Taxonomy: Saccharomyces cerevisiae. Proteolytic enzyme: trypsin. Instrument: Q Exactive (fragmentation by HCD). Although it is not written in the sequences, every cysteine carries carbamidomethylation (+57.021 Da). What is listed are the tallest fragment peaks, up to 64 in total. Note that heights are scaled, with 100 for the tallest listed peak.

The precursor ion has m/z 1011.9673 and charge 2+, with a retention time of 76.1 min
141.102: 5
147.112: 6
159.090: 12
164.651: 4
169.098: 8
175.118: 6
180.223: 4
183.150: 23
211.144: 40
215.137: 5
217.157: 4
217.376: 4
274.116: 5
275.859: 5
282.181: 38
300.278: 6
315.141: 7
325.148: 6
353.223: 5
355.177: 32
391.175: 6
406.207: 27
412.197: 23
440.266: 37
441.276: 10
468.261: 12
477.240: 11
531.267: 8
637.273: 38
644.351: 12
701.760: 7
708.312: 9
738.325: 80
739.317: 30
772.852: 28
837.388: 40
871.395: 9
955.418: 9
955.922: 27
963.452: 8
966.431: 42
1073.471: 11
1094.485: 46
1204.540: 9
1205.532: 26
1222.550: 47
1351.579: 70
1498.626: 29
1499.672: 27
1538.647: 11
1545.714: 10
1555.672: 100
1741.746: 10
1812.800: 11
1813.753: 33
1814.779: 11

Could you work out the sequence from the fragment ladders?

From precursor m/z 1011.9673 and charge 2+, the neutral mass comes to 2021.920 Da.

y series, C-terminal end first, starting from the mass of water plus a proton (19.018):
y1 175.118: +156.100 = R
y? 406.207: +231.089 = residues not identified by this step
y? 477.240: +71.033 = A
y? 637.273: +160.033 = C(+57.02)
y? 738.325: +101.052 = T
y? 837.388: +99.063 = V
y? 966.431: +129.043 = E
y? 1094.485: +128.054 = Q
y? 1222.550: +128.065 = Q
y? 1351.579: +129.029 = E
y? 1555.672: +204.093 = a mass that would fit F + G
y? 1741.746: +186.074 = W
y? 1812.800: +71.054 = A
Final y -> MH+: 210.13 = a mass that would fit L/I + P

b fragments, read from the N-terminus, starting with one proton (1.007):
b2 211.144: +210.137 = a mass that would fit L/I + P
b3 282.181: +71.037 = A
b4 468.261: +186.080 = W

What the steps support is [210.137]AW[204.093]EQQEVTCA[231.089]R; they leave the rest open.

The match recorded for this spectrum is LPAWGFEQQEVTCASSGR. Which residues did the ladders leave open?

Gap 210.137 -> LP (210.137)
Gap 204.093 -> GF (204.090)
Gap 231.089 -> SSG (231.086)
Peptide mass: 2021.927 Da (calculated).

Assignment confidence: almost certain
What each peak is: int. PA-CO at 141.102 | immonium W at 159.090 | int. PA at 169.098 | y1 at 175.118 | a2 at 183.150 | b2 at 211.144 | b3 at 282.181 | int. PAW at 355.177 | int. WGF at 391.175 | y4 at 406.207 | int. PAWG at 412.197 | a4 at 440.266 | b4 at 468.261 | y5 at 477.240 | y6 at 637.273 | y7 at 738.325 | y8 at 837.388 | y15++ at 871.395 | y17++ at 955.418 | y9 at 966.431 | y10 at 1094.485 | y11-H2O at 1204.540 | y11-NH3 at 1205.532 | y11 at 1222.550 | y12 at 1351.579 | y14-NH3 at 1538.647 | y14 at 1555.672 | y15 at 1741.746 | y16 at 1812.800